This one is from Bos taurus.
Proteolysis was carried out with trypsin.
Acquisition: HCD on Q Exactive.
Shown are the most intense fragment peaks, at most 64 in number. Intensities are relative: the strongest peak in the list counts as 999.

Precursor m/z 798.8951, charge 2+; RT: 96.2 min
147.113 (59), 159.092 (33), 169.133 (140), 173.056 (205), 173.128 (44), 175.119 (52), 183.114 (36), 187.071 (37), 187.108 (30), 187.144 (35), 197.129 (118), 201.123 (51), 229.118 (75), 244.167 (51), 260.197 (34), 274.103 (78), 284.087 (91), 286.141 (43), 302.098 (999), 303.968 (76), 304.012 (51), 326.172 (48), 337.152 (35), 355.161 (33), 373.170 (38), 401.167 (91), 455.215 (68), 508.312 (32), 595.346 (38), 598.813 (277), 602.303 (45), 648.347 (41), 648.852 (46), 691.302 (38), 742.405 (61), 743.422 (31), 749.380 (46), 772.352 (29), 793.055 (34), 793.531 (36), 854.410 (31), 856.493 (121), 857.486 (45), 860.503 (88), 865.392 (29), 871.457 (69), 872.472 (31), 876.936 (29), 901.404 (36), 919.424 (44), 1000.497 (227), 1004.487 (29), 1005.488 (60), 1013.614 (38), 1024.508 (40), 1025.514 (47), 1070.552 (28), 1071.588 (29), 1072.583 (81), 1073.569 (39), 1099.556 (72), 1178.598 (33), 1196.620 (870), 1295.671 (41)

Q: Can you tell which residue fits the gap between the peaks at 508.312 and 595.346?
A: The step is 87.034; serine (S) has residue mass 87.032 and matches it.

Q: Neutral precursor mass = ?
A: 1595.776 Da, which is the difference m/z − 1.00728 multiplied by 2.

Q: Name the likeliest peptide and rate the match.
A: DGEVPVEEFSTFIK, probability 0.99

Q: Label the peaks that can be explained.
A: 147.113 y1 | 169.133 internal VP-CO | 173.056 b2 | 187.071 internal GE | 197.129 internal VP | 201.123 internal EV-CO | 229.118 internal EV | 260.197 y2 | 274.103 a3 | 284.087 b3-H2O | 286.141 internal GEV | 302.098 b3 | 326.172 internal EVP | 373.170 a4 | 401.167 b4 | 455.215 internal PVEE | 508.312 y4 | 595.346 y5 | 598.813 y10(2+) | 648.347 y11(2+) | 648.852 y11(2+) M+1 | 871.457 y7 | 1000.497 y8 | 1099.556 y9 | 1178.598 y10-H2O | 1196.620 y10

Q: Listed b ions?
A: b2, b3 and b4.